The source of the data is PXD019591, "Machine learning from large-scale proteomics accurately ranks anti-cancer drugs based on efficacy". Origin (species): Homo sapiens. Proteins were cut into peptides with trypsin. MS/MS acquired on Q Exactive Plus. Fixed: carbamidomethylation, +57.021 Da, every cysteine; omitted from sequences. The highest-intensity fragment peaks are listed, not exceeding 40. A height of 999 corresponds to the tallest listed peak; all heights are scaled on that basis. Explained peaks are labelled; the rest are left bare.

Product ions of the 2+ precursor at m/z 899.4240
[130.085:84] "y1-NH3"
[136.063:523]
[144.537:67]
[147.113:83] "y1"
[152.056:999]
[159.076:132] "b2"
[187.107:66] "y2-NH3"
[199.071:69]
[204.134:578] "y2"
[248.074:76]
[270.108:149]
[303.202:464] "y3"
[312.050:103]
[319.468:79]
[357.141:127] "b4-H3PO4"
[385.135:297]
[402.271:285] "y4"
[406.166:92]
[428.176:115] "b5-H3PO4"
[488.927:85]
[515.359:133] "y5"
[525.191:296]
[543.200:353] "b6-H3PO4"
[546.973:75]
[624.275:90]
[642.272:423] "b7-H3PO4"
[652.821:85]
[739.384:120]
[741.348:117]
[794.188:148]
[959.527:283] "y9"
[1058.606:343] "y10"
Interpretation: SAT(+79.97)DADVVNSGWLVVGK
Conf.: moderate, 80%
Other candidates: S(+79.97)ATDADVVNSGWLVVGK [very weak, 20%]
From protein: Golgi-specific brefeldin A-resistance guanine nucleotide exchange factor 1 (GBF1, Q92538)
Position in protein: 1336-1352
Protein's organism: Homo sapiens
Observed mass: 1796.833 Da